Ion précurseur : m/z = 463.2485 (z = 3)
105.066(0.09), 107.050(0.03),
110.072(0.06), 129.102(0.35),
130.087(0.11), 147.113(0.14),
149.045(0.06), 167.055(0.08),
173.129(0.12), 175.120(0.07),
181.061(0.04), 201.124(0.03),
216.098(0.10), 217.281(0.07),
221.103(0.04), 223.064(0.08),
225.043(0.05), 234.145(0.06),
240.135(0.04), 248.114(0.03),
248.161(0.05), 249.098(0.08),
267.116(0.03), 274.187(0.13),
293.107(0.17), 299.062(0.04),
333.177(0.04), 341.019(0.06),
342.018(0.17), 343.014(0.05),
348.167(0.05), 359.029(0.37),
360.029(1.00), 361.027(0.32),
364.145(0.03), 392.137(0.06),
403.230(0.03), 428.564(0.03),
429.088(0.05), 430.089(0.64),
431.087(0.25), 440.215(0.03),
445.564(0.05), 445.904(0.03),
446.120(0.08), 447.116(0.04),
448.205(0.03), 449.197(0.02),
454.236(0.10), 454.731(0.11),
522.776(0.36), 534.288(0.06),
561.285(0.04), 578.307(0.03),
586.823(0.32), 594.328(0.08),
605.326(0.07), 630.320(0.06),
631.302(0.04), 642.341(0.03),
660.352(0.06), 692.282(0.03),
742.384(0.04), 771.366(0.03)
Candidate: SQKPRDSSVEVR
Confidence: 90%
Formula: C56H98N20O21
Calculated mass: 1386.7215 Da
Intensity explained: 15%
Cleavages seen: 5 of 11
Protein: Eukaryotic translation initiation factor 3 subunit D (Eif3d, O70194)
Taxon: Mus musculus
Measured neutral mass: 1386.724 Da
Peak assignments:
105.066(0.09) (?), 107.050(0.03) (?),
110.072(0.06) (?), 129.102(0.35) (?),
130.087(0.11) (?), 147.113(0.14) (?),
149.045(0.06) (?), 167.055(0.08) (?),
173.129(0.12) (?), 175.120(0.07) (y1),
181.061(0.04) (?), 201.124(0.03) (?),
216.098(0.10) (b2), 217.281(0.07) (?),
221.103(0.04) (?), 223.064(0.08) (?),
225.043(0.05) (?), 234.145(0.06) (?),
240.135(0.04) (?), 248.114(0.03) (?),
248.161(0.05) (?), 249.098(0.08) (?),
267.116(0.03) (?), 274.187(0.13) (y2),
293.107(0.17) (?), 299.062(0.04) (?),
333.177(0.04) (?), 341.019(0.06) (?),
342.018(0.17) (?), 343.014(0.05) (?),
348.167(0.05) (?), 359.029(0.37) (?),
360.029(1.00) (?), 361.027(0.32) (?),
364.145(0.03) (?), 392.137(0.06) (?),
403.230(0.03) (y3), 428.564(0.03) (?),
429.088(0.05) (?), 430.089(0.64) (?),
431.087(0.25) (?), 440.215(0.03) (?),
445.564(0.05) (?), 445.904(0.03) (?),
446.120(0.08) (?), 447.116(0.04) (?),
448.205(0.03) (?), 449.197(0.02) (?),
454.236(0.10) (?), 454.731(0.11) (?),
522.776(0.36) (y9^2), 534.288(0.06) (?),
561.285(0.04) (?), 578.307(0.03) (y10-17^2),
586.823(0.32) (y10^2), 594.328(0.08) (?),
605.326(0.07) (?), 630.320(0.06) (?),
631.302(0.04) (?), 642.341(0.03) (y11-17^2),
660.352(0.06) (?), 692.282(0.03) (?),
742.384(0.04) (?), 771.366(0.03) (?)

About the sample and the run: The material is from Mus musculus. Conditions of this sample: strain: NRAS-mutated mouse melanoma cells; material: cultured melanoma cells; medium: HAM F-12 with 10% fetal bovine serum; extract: anti-ARAF immunoprecipitation, on-bead tryptic digest. Peptides were generated by digestion with trypsin. Recorded with HCD fragmentation (instrument: Q Exactive HF-X).